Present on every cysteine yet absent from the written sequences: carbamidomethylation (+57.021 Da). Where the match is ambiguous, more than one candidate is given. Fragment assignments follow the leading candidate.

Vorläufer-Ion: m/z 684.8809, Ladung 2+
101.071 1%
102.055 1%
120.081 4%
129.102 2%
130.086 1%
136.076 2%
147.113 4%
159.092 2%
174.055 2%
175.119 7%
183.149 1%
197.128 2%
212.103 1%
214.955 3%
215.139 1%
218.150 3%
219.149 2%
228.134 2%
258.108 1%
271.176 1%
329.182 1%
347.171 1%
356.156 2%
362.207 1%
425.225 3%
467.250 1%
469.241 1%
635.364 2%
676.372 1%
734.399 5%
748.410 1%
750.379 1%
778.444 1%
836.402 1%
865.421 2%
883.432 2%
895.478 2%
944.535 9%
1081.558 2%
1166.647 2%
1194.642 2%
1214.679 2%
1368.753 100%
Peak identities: immonium Q 101.071 | immonium Y 136.076 | immonium W 159.092 | y_1 175.119 | y_2-NH3 271.176 | b_3 425.225 | b_5 635.364 | precursor-NH3^2 676.372 | y_5 734.399 | b_7 895.478 | y_7 944.535 | b_8 1081.558 | a_9 1166.647 | b_9 1194.642 | y_9 1214.679 | precursor 1368.753
Candidate: [+26.0157]-QNRPIPYWIR
Certainty: 85%
Modified residues: an acetaldehyde adduct on the N-terminus; Theoretical neutral mass: 1367.7462 Da; Explained intensity: 76%; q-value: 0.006

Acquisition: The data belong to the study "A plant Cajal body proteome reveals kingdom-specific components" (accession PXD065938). The sample was obtained from Nicotiana benthamiana. Conditions of this sample: material: leaf; extract: streptavidin-enriched biotinylated proteins; treatment: biotin labelling; method: Q Exactive HF, top7; pooled peak list. Cleavage enzyme: trypsin. The software merged each recognised isotope cluster into one peak at charge 1.